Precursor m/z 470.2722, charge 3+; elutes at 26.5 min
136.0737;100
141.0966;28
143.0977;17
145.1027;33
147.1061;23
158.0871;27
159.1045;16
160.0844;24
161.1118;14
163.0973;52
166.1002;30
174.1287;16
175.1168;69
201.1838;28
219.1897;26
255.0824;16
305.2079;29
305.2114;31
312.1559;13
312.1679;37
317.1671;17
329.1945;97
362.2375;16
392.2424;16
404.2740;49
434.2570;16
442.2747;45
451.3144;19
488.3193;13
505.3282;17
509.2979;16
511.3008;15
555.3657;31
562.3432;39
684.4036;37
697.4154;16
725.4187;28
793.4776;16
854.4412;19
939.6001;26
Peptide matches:
- [iTRAQ8plex]-VTGYELLPGR (prob. 99%)
Modifications: an iTRAQ 8-plex tag on the N-terminus
Elemental formula: C57[13C]7H105N16[15N]O18
Theoretical neutral mass: 1407.8029 Da
Bond coverage: 8 of 9
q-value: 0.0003
Source protein: Molybdate/tungstate import ATP-binding protein WtpC (TEU_05030, A0A097QTG0)
Organism: Thermococcus eurythermalis
Residues the ladder does not order: P8-G9
Peak identities: {"175.1168": "y1", "329.1945": "y3", "442.2747": "y4", "555.3657": "y5", "684.4036": "y6", "404.2740": "b1", "505.3282": "b2", "562.3432": "b3", "725.4187": "b4", "854.4412": "b5", "312.1679": "y3-NH3", "697.4154": "a4", "136.0737": "imm(Y)", "305.2114": "intact tag"}

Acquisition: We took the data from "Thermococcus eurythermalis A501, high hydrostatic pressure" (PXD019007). Sample species: Thermococcus eurythermalis. Conditions of this sample: strain: A501; material: cells; medium: Thermococcales rich medium; genome: CP008887-CP008888. Cleaved with trypsin. The measurements were made on TripleTOF 5600.